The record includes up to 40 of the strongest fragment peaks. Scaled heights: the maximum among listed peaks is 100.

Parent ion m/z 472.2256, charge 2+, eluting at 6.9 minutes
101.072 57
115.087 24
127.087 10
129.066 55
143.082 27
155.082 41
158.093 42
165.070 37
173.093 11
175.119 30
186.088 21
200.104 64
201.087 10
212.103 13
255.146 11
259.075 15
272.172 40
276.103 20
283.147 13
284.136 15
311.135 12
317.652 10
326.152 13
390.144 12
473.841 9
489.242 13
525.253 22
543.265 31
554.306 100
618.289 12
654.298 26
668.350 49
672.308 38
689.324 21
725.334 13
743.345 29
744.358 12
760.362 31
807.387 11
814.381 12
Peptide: M[Oxidation]QNPGQPR
How sure: 0.98
Runners-up: n/a
PTMs: oxidation on M1
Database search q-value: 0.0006
Measured neutral mass: 942.437 Da
Residues whose order the peaks leave open: M1-Q2, P4-Q6
Identified fragments: 554.306 y5+, 101.072 Q immonium, 668.350 y6+, 158.093 y1-NH3+, 272.172 y2+, 175.119 y1+, 276.103 b2+, 259.075 b2-NH3+, 212.103 b2-CH4SO+, 390.144 b3+, 255.146 y2-NH3+

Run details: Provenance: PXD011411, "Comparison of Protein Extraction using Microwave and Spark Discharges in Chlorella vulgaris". The sample comes from Chlorella vulgaris. Recorded for this sample: material: whole cells; treatment: spark discharge; extract: pellet; time: directly processed. Digest: trypsin. Instrument used: Q Exactive. Fragmentation used: HCD.